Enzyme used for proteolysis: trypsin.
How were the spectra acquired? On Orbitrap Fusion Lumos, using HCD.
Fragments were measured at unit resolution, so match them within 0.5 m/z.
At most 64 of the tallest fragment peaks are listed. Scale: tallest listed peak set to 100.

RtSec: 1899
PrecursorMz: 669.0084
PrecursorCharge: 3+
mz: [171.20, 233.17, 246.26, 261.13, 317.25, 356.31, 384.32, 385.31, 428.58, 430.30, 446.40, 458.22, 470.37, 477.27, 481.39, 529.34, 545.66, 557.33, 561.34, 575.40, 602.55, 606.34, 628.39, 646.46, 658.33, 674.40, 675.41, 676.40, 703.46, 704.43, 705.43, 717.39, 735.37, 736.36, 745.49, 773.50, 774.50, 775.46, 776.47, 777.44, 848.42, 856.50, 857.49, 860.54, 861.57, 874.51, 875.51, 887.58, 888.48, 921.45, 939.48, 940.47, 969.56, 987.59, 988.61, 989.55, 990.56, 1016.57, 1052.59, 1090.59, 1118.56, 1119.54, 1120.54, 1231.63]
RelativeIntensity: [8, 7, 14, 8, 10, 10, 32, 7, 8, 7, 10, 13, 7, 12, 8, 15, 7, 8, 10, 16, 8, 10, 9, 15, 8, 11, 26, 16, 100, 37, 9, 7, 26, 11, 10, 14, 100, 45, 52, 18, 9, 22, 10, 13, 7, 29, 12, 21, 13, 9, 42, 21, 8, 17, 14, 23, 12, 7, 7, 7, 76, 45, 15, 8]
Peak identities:
y2: 246.26
y3: 317.25
y4: 446.40
y5: 575.40
y6: 646.46
y7: 703.46
y8: 774.50
y9: 887.58
y10: 1016.57
b4: 384.32
b5: 481.39
b7: 745.49
b8: 860.54
b9: 989.55
b10: 1118.56
b11: 1231.63
y5-H2O: 557.33
y6-H2O: 628.39
a4: 356.31
b4 M+1: 385.31
y7 M+1: 704.43
y8 M+1: 775.46
b8 M+1: 861.57
y9 M+1: 888.48
b9 M+1: 990.56
b10 M+1: 1119.54
Best match: KVGVPYTDEEIAGAEEAVK
How sure: firm
Monoisotopic mass: 2004.0052 Da
Error: -0.9 ppm
Bond coverage: 13 of 18
Residues whose order the peaks leave open: K1-V4, Y6-T7, V18-K19